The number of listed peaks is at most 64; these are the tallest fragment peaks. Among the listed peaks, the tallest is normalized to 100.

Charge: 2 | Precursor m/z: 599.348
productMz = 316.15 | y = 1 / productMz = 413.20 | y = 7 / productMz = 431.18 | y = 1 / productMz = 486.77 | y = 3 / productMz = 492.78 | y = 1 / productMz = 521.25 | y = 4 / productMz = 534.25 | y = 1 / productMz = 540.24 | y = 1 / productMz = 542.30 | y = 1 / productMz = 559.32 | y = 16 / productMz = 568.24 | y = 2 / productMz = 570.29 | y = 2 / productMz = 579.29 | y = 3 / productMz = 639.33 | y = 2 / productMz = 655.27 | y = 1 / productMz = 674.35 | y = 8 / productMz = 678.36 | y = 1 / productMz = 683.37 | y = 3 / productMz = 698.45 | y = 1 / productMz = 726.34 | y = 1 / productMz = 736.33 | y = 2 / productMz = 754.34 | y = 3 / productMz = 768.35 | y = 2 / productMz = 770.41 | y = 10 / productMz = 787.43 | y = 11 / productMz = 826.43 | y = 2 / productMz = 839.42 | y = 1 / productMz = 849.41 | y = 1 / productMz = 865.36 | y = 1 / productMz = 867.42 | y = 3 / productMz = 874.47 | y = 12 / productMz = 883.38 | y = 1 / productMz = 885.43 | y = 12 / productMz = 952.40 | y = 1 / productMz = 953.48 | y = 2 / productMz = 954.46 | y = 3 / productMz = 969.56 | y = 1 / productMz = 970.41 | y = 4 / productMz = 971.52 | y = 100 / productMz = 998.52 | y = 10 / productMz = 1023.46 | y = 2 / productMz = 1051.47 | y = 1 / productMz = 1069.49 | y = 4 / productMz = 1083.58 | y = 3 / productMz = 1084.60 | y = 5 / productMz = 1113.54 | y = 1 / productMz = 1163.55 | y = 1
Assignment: LLPSLDPSSIR
Confidence: 99%
Chemical formula: C53H92N14O17
Calculated mass: 1196.6765 Da
Bonds covered: 6 of 10
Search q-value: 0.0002
Order not fixed by the main ion series: P7-R11
Interpreted peaks: 559.32: y5 | 674.35: y6 +D | 787.43: y7 +L | 874.47: y8 +S | 971.52: y9 +P | 1084.60: y10 +L | 770.41: y7-NH3 | 316.15: internal-SLD | 413.20: internal-PSLD

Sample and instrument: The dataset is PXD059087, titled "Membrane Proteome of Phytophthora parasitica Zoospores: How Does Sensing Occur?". This one is from Phytophthora nicotianae. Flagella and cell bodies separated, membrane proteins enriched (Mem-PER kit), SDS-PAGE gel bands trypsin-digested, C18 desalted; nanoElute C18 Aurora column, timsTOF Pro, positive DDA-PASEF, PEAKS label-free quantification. Sample details: material: zoospore flagella membrane fraction; time: zoospore stage; medium: V8 liquid medium, then 2% water agar for 7 days, zoospores released in water; extract: membrane-enriched (Mem-PER), SDS-PAGE gel band in-gel tryptic digest. The peptides result from digestion with trypsin. The mass spectrometer used for acquisition was timsTOF Pro.